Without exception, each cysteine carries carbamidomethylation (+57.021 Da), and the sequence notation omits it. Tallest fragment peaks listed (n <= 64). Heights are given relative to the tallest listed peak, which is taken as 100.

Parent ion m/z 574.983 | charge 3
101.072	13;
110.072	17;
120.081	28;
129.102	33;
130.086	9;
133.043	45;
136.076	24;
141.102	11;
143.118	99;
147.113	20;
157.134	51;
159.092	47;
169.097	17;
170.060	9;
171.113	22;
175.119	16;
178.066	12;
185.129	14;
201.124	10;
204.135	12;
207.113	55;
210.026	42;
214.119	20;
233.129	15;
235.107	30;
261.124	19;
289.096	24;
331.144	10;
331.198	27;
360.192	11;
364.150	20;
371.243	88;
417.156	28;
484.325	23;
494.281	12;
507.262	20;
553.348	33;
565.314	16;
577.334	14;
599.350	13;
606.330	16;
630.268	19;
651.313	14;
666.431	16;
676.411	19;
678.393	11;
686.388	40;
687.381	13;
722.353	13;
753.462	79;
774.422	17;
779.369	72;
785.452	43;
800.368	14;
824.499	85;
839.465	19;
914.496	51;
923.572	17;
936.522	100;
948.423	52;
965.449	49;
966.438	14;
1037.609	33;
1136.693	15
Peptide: GICQQVNVASLGHVIK - almost certain, 99%
Modifications: only the fixed ones
Explained intensity: 31%
Cleavages seen: 9 of 15
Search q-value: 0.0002
Protein match: Eukaryotic translation initiation factor 3 subunit A (ACA1_218600, L8GSV9)
Protein positions: 76-91
Order not shown by the fragments: G1-I2, Q4-V6, G12-I15
Labelled peaks: 101.07 is imm. Q, 110.07 is imm. H, 129.10 is y_1-H2O, 130.09 is y_1-NH3, 133.04 is imm. C(cam), 143.12 is a_2, 147.11 is y_1, 171.11 is b_2, 331.14 is b_3, 417.16 is int. CQQ, 553.35 is y_5, 666.43 is y_6, 753.46 is y_7, 800.37 is b_7, 824.50 is y_8, 923.57 is y_9, 1037.61 is y_10

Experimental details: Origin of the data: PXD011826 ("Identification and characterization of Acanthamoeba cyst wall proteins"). The sample was sourced from Acanthamoeba castellanii str. Neff. Sample details: strain: Neff; material: purified mature cyst walls. Peptides were produced with trypsin as the protease.